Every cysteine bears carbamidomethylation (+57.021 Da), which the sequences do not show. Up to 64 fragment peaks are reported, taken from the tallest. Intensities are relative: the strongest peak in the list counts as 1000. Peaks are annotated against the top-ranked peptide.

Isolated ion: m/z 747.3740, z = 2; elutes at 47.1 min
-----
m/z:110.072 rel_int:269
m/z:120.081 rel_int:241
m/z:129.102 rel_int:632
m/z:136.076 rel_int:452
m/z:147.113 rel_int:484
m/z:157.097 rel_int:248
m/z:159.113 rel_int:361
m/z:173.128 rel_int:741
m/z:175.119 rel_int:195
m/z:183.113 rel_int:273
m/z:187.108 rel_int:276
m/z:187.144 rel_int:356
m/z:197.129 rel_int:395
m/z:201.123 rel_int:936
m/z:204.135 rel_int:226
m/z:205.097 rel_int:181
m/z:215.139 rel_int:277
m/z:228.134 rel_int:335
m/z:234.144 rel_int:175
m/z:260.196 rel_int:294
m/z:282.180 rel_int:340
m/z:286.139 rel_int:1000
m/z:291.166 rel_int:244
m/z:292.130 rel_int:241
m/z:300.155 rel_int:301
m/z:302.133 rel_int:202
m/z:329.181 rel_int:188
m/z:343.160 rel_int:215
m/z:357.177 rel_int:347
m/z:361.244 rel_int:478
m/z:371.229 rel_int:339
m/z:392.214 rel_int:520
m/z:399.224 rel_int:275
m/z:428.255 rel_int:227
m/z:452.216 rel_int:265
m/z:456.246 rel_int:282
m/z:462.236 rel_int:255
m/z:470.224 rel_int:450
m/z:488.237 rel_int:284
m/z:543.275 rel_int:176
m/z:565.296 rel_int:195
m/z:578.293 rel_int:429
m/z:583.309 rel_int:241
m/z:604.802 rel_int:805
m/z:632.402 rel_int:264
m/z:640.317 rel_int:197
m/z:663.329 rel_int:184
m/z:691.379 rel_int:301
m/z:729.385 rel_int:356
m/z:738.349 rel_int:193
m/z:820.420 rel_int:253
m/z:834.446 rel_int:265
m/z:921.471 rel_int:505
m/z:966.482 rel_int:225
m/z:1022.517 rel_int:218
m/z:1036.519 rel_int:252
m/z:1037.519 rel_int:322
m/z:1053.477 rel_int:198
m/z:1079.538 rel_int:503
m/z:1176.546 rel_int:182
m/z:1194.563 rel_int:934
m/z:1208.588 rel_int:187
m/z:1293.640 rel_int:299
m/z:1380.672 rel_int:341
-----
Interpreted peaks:
147.113  y1
204.135  y2
291.166  y3
392.214  y4
578.293  y5
691.379  y6
820.420  y7
921.471  y8
1022.517  y9
1079.538  y10
1194.563  y11
1293.640  y12
1380.672  y13
201.123  b2
129.102  y1-18
187.108  y2-17
1176.546  y11-18
183.113  b2-18
282.180  b3-18
173.128  a2
302.133  internal-SVD
Top hit: ISVDGTTELWTSGK [very likely]
Modifications: none | Theoretical neutral mass: 1492.7409 Da | Explained intensity: 40% | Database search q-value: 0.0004 | Source protein: C-type lectin domain-containing protein (PSYICH_LOCUS2808, A0A9P0G962) | Residues: 81-94 | Taxon: Psylliodes chrysocephalus | Precursor neutral mass: 1492.733 Da | Stretches of unproven order: none
Likely co-fragmented peptide: ADIGVAMGIAGSDVSK/2 at m/z 745.88, with y2 234.144, b3 300.155, b4 357.177, b5 456.246, y7 663.329

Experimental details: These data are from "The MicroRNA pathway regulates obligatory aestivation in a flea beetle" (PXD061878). Sample from Psylliodes chrysocephalus. Sample conditions: material: whole body, adult females (pool of 4). Peptides were generated by digestion with trypsin. Which instrument and fragmentation? Q Exactive and HCD.